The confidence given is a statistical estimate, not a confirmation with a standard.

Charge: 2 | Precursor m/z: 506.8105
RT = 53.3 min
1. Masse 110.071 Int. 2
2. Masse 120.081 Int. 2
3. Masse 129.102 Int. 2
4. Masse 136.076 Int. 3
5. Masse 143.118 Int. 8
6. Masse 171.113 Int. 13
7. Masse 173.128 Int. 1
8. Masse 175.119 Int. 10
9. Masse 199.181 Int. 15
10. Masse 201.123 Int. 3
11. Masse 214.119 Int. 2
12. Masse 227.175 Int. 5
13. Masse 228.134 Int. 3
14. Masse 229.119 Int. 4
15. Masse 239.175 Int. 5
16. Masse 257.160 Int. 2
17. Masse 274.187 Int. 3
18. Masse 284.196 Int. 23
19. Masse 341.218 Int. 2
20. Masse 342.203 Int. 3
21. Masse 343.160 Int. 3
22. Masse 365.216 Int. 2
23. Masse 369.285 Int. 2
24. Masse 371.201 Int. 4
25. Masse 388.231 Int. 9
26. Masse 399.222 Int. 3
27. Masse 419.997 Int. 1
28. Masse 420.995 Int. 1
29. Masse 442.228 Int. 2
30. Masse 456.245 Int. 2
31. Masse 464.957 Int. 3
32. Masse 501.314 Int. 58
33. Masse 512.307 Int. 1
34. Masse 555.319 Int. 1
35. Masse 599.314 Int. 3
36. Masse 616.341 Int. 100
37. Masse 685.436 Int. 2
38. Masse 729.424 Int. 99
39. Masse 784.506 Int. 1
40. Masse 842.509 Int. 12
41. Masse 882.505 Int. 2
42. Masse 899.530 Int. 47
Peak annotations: {"y1 +R": 175.119, "y2 +V": 274.187, "y3 +N": 388.231, "y4 +I": 501.314, "y5 +D": 616.341, "y6 +I": 729.424, "y6 2+": 365.216, "y7 +I": 842.509, "y8 +G": 899.530, "b2 +LG": 171.113, "b3 +I": 284.196, "b5 +ID": 512.307, "y2-NH3": 257.160, "y3-NH3": 371.201, "y5-NH3": 599.314, "y8-NH3": 882.505, "a2": 143.118, "II-CO internal": 199.181, "ID-CO internal": 201.123, "NV internal": 214.119, "II internal": 227.175, "IN internal": 228.134, "ID internal": 229.119, "IID internal": 342.203, "DIN internal": 343.160, "GIID internal": 399.222, "DINV internal": 442.228, "IDIN internal": 456.245}
Proposed peptide: LGIIDINVR
ID confidence: 0.99
PTMs: none; Molecular formula: C45H81N13O13; Theoretical neutral mass: 1011.6077 Da; Matched intensity: 94%; Backbone bonds with an ion: 8 of 8; Taxon: Homo sapiens

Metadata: The sample was taken from Homo sapiens. Fragmentation mode: HCD.